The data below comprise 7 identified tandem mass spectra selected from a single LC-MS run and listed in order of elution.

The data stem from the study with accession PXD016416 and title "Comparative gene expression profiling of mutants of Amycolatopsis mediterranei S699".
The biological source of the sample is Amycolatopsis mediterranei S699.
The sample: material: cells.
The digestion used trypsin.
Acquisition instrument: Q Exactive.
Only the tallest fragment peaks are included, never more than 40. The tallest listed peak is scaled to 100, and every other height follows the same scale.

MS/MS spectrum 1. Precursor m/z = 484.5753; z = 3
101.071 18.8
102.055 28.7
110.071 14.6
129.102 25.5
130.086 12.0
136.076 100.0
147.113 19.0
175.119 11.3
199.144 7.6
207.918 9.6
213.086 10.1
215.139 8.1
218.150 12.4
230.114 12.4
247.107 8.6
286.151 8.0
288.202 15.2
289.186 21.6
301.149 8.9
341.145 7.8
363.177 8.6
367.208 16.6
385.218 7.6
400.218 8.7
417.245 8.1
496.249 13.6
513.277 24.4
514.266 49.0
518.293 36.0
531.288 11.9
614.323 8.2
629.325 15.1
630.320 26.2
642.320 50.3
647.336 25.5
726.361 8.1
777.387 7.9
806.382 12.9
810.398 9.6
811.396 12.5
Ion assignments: imm Q at 101.071; a1 at 102.055; y1-H2O at 129.102; y1-NH3 at 130.086; imm Y at 136.076; y1 at 147.113; y2 at 218.150; int(TQ) at 230.114; b2 at 286.151; y3 at 289.186; int(TQA) at 301.149; b3-H2O at 367.208; b3 at 385.218; y4-NH3 at 400.218; y4 at 417.245; b4-H2O at 496.249; int(RVEQ) at 513.277; b4 at 514.266; y5 at 518.293; a5 at 614.323; y6-H2O at 629.325; b5 at 642.320; y6 at 647.336; parent++ at 726.361; y7 at 810.398
Call: ERVEQYETQAAK (99%)
Monoisotopic mass: 1450.7052 Da
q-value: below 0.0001
Protein match: DNA repair ATPase (RAM_12125, A0A9R0NUP5)
Species: Amycolatopsis mediterranei
Residues whose order the peaks leave open: E1-R2

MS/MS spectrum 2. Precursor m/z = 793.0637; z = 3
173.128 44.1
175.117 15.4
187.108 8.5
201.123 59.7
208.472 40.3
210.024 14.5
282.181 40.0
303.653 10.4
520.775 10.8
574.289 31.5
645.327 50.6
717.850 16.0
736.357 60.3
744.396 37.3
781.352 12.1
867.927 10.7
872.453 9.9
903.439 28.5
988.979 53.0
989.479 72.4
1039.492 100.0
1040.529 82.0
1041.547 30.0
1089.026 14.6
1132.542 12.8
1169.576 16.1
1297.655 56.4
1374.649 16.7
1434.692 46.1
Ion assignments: a2 at 173.128; y1 at 175.117; int(SV) at 187.108; b2 at 201.123; b3-H2O at 282.181; y10++ at 520.775; y5 at 574.289; y6 at 645.327; b15++ at 717.850; y7 at 744.396; y8 at 872.453; y20++ at 988.979; y20++ isotope at 989.479; y21++ at 1039.492; y10 at 1040.529; y22++ at 1089.026; y23++ at 1132.542; y11 at 1169.576; y13 at 1297.655; b15 at 1434.692
Call: LSVTGDAAEVHGAEPAQVAGQVDR (99%)
Monoisotopic mass: 2376.1670 Da
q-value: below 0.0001
Protein match: Amino acid adenylation domain-containing protein (RAM_32025, A0A9R0UBM1)
Species: Amycolatopsis mediterranei
Residues whose order the peaks leave open: G5-H11, G12-A13, G20-D23

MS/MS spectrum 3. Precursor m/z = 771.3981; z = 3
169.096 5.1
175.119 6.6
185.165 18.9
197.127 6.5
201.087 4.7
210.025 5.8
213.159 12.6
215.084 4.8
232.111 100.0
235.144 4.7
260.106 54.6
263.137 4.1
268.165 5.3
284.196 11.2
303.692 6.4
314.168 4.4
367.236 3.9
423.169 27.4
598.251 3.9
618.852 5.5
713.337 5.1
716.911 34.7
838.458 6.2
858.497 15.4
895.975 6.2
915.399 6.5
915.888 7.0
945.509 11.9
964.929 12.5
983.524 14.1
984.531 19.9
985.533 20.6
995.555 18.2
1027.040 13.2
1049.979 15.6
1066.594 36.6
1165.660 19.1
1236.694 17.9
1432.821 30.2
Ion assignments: y1 at 175.119; int(PV) at 197.127; a2 at 232.111; int(VY-CO) at 235.144; b2 at 260.106; int(VY) at 263.137; int(PVA) at 268.165; b3 at 423.169; y11++ at 618.852; y13++ at 716.911; y15++ at 838.458; y7 at 858.497; y16++ at 895.975; y17++ at 945.509; y8 at 995.555; y18++ at 1027.040; y9 at 1066.594; y10 at 1165.660; y11 at 1236.694; y13 at 1432.821
Call: C[+57.0215]VYVDNEPVAVAHSQILLER (99%)
Monoisotopic mass: 2311.1631 Da
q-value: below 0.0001
Protein match: Methyltransferase (RAM_02040, A0A9R0NQR2)
Species: Amycolatopsis mediterranei
Residues whose order the peaks leave open: C1-V2, N6-E7, P8-V9, S14-E19

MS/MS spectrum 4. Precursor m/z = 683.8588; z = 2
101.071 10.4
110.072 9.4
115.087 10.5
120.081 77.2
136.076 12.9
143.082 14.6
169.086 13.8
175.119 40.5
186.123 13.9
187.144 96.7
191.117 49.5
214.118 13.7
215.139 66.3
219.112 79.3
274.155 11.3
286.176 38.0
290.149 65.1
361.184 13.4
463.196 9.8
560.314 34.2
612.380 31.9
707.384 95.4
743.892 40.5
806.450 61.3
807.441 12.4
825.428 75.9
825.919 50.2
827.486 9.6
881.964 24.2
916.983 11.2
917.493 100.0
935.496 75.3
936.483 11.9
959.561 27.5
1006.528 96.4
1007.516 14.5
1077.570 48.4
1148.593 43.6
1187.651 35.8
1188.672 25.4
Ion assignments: imm Q at 101.071; int(AA-CO) at 115.087; imm F at 120.081; int(AA) at 143.082; y1 at 175.119; a2 at 191.117; int(AAA) at 214.118; b2 at 219.112; b3 at 290.149; b4 at 361.184; y5 at 560.314; y6 at 707.384; y7 at 806.450; y8-H2O at 917.493; y8 at 935.496; y9 at 1006.528; y10 at 1077.570; y11 at 1148.593
Call: FAAAAEVFAQSVR (99%)
Monoisotopic mass: 1365.7041 Da
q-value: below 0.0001
Protein match: Pyruvate dehydrogenase E1 component subunit alpha (RAM_38900, A0A9R0P4T5)
Species: Amycolatopsis mediterranei
Residues whose order the peaks leave open: F1-A2, A9-V12

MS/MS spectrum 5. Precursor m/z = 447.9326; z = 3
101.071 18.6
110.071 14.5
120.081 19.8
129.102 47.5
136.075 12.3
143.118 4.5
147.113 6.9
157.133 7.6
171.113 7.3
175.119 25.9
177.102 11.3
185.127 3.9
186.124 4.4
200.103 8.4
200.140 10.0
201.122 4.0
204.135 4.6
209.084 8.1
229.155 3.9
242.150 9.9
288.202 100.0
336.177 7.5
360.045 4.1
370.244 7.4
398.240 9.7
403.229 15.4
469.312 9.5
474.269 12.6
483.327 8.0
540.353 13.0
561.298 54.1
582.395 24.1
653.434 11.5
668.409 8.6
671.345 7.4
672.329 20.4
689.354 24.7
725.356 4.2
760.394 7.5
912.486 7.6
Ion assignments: imm Q at 101.071; int(GL-CO) at 143.118; int(LA-CO) at 157.133; int(GL) at 171.113; y1 at 175.119; int(LA) at 185.127; int(KG) at 186.124; int(AQ) at 200.103; int(GLA) at 242.150; y2 at 288.202; y6-H2O++ at 336.177; int(KGLA) at 370.244; y3 at 403.229; b5 at 469.312; y4 at 474.269; y5 at 561.298; b6 at 582.395; b7 at 653.434; y6-H2O at 671.345; y6-NH3 at 672.329; y6 at 689.354; y7 at 760.394
Call: VKGLALAQSADIR (98%)
Monoisotopic mass: 1340.7776 Da
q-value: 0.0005
Protein match: Flavoprotein disulfide reductase (RAM_04690, A0A9R0NRT4)
Species: Amycolatopsis mediterranei
Residues whose order the peaks leave open: V1-A5

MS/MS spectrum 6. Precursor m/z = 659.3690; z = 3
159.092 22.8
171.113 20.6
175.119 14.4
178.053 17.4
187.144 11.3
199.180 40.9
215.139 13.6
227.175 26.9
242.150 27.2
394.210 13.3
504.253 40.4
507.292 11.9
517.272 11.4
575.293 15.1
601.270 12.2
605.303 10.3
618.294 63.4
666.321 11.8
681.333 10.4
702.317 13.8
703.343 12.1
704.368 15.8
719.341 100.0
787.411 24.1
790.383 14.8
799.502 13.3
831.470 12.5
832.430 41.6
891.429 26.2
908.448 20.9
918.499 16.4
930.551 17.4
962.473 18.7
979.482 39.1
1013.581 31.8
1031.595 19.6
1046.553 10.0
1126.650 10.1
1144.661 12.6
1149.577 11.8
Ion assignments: int(GL) at 171.113; y1 at 175.119; int(TL-CO) at 187.144; a2 at 199.180; int(TL) at 215.139; b2 at 227.175; int(GLA) at 242.150; y5 at 504.253; b10-H2O++ at 507.292; y6-NH3 at 601.270; int(PEHGLA) at 605.303; y6 at 618.294; y7-NH3 at 702.317; y7 at 719.341; b8 at 831.470; y8 at 832.430; b9 at 930.551; b10-H2O at 1013.581; b10 at 1031.595; y10 at 1046.553; b11-H2O at 1126.650; b11 at 1144.661
Call: LLPEHGLAVTLLTNGGNTR (99%)
Monoisotopic mass: 1975.0851 Da
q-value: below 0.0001
Protein match: Beta-lactamase/prolyl oligopeptidase (RAM_17630, A0A9R0NWM5)
Species: Amycolatopsis mediterranei
Residues whose order the peaks leave open: P3-A8, G15-T18

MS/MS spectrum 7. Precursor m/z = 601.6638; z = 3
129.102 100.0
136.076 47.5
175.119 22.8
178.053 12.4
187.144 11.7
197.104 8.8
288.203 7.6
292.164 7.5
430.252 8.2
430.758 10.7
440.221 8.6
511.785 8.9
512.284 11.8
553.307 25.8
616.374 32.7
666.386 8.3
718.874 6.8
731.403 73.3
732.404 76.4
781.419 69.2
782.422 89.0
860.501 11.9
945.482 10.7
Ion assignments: imm Y at 136.076; y1 at 175.119; b2-NH3 at 197.104; y2 at 288.203; int(YK) at 292.164; y7++ at 430.252; b4 at 440.221; y8++ at 511.785; b5 at 553.307; y5 at 616.374; b6 at 666.386; y6 at 731.403; b7 at 781.419
Call: GRPELIDYKDTNLLR (99%)
Monoisotopic mass: 1801.9686 Da
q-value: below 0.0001
Protein match: Small ribosomal subunit protein bS18 (rpsR, A0A9R0P8A0)
Species: Amycolatopsis mediterranei
Residues whose order the peaks leave open: G1-E4, T11-L13